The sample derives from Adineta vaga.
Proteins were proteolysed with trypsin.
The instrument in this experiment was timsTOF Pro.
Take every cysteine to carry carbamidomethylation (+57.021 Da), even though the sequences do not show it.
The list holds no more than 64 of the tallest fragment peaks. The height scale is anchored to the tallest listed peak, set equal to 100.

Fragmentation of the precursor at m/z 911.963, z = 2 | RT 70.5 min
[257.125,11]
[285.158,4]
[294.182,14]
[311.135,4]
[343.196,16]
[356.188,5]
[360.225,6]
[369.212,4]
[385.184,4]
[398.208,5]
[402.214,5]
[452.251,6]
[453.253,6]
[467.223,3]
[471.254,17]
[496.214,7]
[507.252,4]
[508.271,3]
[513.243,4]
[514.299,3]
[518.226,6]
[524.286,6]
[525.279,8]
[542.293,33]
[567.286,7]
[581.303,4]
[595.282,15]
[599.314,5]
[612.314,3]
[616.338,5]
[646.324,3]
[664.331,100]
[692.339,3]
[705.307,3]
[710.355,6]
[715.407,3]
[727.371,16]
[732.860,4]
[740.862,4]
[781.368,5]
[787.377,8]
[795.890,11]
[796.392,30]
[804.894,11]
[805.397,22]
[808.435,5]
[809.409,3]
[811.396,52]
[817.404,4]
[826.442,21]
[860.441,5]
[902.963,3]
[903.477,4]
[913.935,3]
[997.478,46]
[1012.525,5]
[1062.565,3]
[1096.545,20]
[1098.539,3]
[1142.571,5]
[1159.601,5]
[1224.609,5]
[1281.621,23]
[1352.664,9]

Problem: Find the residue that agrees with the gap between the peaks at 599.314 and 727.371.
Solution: The match is glutamine (Q): gap 128.057, residue mass 128.059.

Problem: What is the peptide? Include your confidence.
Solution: TIQQAGQVWFPDSAFK (0.99)

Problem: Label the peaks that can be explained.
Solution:
664.33: y6
811.40: y7
997.48: y8
542.29: b5
796.39: y14-NH3(2+)
1281.62: y11
805.40: y14(2+) M+1
826.44: b8
1096.55: y9
471.25: b4
727.37: b7
343.20: b3
294.18: y2
257.13: internal-QQ
804.89: y14(2+)
795.89: y14-H2O(2+)
1352.66: y12
567.29: y5
710.36: b7-NH3
453.25: b4-H2O
518.23: internal-PDSAF
452.25: y4
524.29: b5-H2O
808.44: b8-H2O
1142.57: b10-NH3
1159.60: b10
1012.53: b9
599.31: b6
1224.61: y10
740.86: y13(2+)
285.16: internal-GQV
581.30: b6-H2O
385.18: internal-QQAG
902.96: parent-H2O(2+)
514.30: a5
809.41: b8-NH3
646.32: y6-H2O

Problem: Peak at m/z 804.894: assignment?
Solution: The signal at m/z 804.894 corresponds to y14(2+), namely the last 14 residues (QQAGQVWFPDSAFK), charge 2+.

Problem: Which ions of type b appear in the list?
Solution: b3, b4, b5, b6, b7, b8, b9 and b10.

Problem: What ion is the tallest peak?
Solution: Peak at m/z 664.331, assigned y6: the last 6 residues (PDSAFK), charge 1+.

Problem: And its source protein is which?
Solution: Acetyl-CoA carboxylase (XAT740_LOCUS257, A0A813PB11, Adineta ricciae), residues 2055 to 2070 (other genes whose proteins hold it: 17).